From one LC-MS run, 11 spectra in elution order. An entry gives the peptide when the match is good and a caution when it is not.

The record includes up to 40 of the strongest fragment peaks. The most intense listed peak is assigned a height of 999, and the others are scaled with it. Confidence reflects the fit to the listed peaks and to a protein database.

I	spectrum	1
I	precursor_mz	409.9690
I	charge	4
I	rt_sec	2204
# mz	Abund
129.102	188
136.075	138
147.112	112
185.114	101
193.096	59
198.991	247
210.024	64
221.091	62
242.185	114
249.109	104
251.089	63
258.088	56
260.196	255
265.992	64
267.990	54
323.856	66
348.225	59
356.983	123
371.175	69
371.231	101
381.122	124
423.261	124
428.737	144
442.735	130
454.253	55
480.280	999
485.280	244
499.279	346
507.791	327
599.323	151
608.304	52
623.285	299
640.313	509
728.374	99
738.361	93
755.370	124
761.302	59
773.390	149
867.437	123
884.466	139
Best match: LKEQKPC(+57.02)LC(+57.02)GYLK (99%)
Modifications: carbamidomethylation on C7 and carbamidomethylation on C9 | Chemical formula: C72H121N19O20S2 | Calculated mass: 1635.8477 Da | Explained intensity: 56% | Cleavages seen: 8 of 12
Assignments: y1 (147.112), y2 (260.196), y3 (423.261), y4 (480.280), y5 (640.313), b2 (242.185), b3 (371.231), b7 (884.466), b7²⁺ (442.735), y1-H2O (129.102), y5-NH3 (623.285), b7-NH3 (867.437), internal-GY-CO (193.096), internal-GY (221.091), internal-PC(+57.02) (258.088), internal-PC(+57.02)L (371.175), internal-C(+57.02)GY (381.122), Y immonium (136.075)

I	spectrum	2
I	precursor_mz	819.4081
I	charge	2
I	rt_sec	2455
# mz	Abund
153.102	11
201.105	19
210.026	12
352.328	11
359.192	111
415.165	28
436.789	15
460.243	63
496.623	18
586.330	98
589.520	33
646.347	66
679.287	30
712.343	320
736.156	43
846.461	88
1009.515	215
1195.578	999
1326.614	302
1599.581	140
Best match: LTPMGEYTVSVTPDK (99%)
Modifications: none | Chemical formula: C72H116N16O25S | Calculated mass: 1636.8018 Da | Explained intensity: 84% | Cleavages seen: 8 of 14
Assignments: y3 (359.192), y4 (460.243), y6 (646.347), y8 (846.461), y9 (1009.515), y11 (1195.578), y12 (1326.614), y13²⁺ (712.343), internal-PMGE (415.165)

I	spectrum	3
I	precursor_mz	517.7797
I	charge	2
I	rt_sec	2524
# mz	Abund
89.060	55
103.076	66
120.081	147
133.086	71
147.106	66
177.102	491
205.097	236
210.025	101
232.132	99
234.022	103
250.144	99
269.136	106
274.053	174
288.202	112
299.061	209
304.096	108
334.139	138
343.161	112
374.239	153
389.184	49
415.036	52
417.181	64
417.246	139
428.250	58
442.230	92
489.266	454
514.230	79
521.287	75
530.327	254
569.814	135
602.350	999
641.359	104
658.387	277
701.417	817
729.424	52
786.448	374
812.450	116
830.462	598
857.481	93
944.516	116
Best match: GFEVIDNIK (90%)
Modifications: none | Chemical formula: C47H75N11O15 | Calculated mass: 1033.5444 Da | Explained intensity: 57% | Cleavages seen: 5 of 8
Assignments: y3 (374.239), y4 (489.266), y5 (602.350), y6 (701.417), y7 (830.462), b2 (205.097), b3 (334.139), y7-H2O (812.450), a2 (177.102), internal-IDN (343.161), internal-VIDN (442.230), F immonium (120.081)

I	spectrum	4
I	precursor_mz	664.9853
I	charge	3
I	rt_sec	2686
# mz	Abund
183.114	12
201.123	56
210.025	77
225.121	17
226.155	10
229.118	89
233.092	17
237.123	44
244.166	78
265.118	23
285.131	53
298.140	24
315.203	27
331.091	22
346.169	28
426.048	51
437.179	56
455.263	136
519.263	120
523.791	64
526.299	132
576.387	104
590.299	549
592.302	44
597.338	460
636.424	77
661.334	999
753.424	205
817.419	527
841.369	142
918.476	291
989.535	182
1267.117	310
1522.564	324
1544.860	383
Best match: VESASYFGYATGVAAGM(+15.99)APK (90%)
Modifications: oxidation on M17 | Chemical formula: C89H133N21O29S | Calculated mass: 1991.9299 Da | Explained intensity: 67% | Cleavages seen: 9 of 19
Assignments: y2 (244.166), y3 (315.203), y5 (519.263), y6 (590.299), y7 (661.334), y9 (817.419), y10 (918.476), b2 (229.118), b8 (841.369), y2-H2O (226.155), y5-CH4SO (455.263), y6-CH4SO (526.299), y7-CH4SO (597.338), y9-CH4SO (753.424), b3-H2O (298.140), a2 (201.123)

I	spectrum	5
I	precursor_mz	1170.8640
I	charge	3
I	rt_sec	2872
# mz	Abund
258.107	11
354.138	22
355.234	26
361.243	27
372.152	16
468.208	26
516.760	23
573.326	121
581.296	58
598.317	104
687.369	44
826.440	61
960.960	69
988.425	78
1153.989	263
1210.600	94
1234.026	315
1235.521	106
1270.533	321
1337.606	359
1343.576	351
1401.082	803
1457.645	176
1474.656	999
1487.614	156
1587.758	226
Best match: ILQENIDFAC(+57.02)GSGADC(+57.02)TAIHTNGAC(+57.02)FNPDTIK (90%)
Modifications: carbamidomethylation on C10, carbamidomethylation on C16 and carbamidomethylation on C25 | Chemical formula: C147H228N42O52S3 | Calculated mass: 3509.5650 Da | Explained intensity: 58% | Cleavages seen: 11 of 31
Assignments: y3 (361.243), y5 (573.326), y6 (687.369), y12 (1337.606), y13 (1474.656), y14 (1587.758), y22²⁺ (1153.989), y23²⁺ (1234.026), b3 (355.234), b5 (598.317), b7 (826.440), y13-NH3 (1457.645), b5-NH3 (581.296), internal-QE (258.107), internal-QEN-H2O (354.138), internal-QEN (372.152)

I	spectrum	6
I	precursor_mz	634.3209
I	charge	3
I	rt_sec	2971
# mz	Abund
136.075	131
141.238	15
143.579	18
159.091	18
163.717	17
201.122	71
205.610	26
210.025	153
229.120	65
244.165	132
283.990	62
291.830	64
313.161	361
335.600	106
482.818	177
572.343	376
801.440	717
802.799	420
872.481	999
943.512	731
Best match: VEGASFFGYAAGTATGVAPK (90%)
Modifications: none | Chemical formula: C87H129N21O27 | Calculated mass: 1899.9367 Da | Explained intensity: 69% | Cleavages seen: 6 of 19
Assignments: y2 (244.165), y6 (572.343), y9 (801.440), y10 (872.481), y11 (943.512), b2 (229.120), a2 (201.122), Y immonium (136.075)

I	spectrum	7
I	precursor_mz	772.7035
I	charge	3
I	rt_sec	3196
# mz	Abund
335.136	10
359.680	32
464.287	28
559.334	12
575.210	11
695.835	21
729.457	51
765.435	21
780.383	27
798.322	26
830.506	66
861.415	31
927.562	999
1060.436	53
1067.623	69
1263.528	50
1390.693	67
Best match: SGWDEYGINYGM(+15.99)PTSQLIIR (60%)
Assignments: y6 (729.457), y7 (830.506), y8 (927.562), y8²⁺ (464.287), b5 (575.210), y10-CH4SO (1067.623), y12-H2O (1390.693), internal-NYG (335.136)

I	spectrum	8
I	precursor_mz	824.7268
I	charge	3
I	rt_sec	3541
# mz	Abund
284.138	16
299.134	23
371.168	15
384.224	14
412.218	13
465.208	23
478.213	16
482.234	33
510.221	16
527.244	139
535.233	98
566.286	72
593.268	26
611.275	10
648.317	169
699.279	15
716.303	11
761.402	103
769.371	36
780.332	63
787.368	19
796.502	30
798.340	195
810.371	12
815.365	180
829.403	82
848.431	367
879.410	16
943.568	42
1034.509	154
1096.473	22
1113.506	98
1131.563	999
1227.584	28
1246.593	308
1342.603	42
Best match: GFEGGGPNVPSNIDPWSIIGDESK (90%)
Modifications: none | Chemical formula: C109H162N28O38 | Calculated mass: 2471.1605 Da | Explained intensity: 86% | Cleavages seen: 10 of 23
Assignments: y4 (478.213), y5 (535.233), y6 (648.317), y7 (761.402), y8 (848.431), y9 (1034.509), y10 (1131.563), y10²⁺ (566.286), y11 (1246.593), y15²⁺ (829.403), b8 (716.303), b9 (815.365), b9-NH3 (798.340), b12-NH3 (1096.473), a9 (787.368), internal-PW (284.138), internal-PSN (299.134), internal-PWS (371.168), internal-PSNI (412.218), internal-PSNID (527.244)

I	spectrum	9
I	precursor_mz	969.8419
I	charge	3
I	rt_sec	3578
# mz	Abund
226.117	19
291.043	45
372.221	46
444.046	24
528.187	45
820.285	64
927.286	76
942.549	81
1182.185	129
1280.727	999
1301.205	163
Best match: GPSGSC(+57.02)PSILKPDLM(+15.99)APGALILASWPQK (60%)
Assignments: y3 (372.221), y8 (942.549), y12 (1280.727), b6-H2O (528.187), internal-PQ (226.117)

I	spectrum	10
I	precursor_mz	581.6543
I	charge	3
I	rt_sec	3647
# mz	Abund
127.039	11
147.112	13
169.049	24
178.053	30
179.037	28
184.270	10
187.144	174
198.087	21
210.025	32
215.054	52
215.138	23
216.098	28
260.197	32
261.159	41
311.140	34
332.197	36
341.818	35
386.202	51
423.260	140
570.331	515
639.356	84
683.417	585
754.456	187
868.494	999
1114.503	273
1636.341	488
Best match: TINTVAFQNAIFYLK (99%)
Modifications: none | Chemical formula: C83H127N19O22 | Calculated mass: 1741.9403 Da | Explained intensity: 73% | Cleavages seen: 8 of 14
Assignments: y1 (147.112), y2 (260.197), y3 (423.260), y4 (570.331), y5 (683.417), y6 (754.456), y7 (868.494), b2 (215.138), a2 (187.144), internal-NT-H2O (198.087), internal-NT (216.098), internal-IF (261.159), internal-FY (311.140), internal-AIF (332.197), internal-NTVA (386.202)

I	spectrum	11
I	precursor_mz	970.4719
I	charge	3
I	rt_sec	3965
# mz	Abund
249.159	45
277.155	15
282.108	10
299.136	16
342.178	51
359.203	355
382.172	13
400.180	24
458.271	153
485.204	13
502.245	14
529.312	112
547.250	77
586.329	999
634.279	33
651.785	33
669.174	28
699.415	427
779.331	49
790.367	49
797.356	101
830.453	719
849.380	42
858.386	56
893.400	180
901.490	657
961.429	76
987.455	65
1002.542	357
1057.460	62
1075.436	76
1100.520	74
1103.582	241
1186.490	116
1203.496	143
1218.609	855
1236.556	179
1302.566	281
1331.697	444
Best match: YIPSNTFSYYDQVLDTTAMLGAVPSR (99%)
Modifications: none | Chemical formula: C131H197N31O42S | Calculated mass: 2908.3953 Da | Explained intensity: 82% | Cleavages seen: 13 of 25
Assignments: y3 (359.203), y4 (458.271), y5 (529.312), y6 (586.329), y7 (699.415), y8 (830.453), y9 (901.490), y10 (1002.542), y11 (1103.582), y12 (1218.609), y13 (1331.697), b2 (277.155), b10 (1236.556), y3-NH3 (342.178), b8-NH3 (893.400), a2 (249.159), internal-PSN (299.136), internal-PSNT (400.180), internal-PSNTF (547.250), internal-PSNTFS (634.279)

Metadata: Peptides were generated by digestion with trypsin. The mass spectrometer used for acquisition was Q Exactive.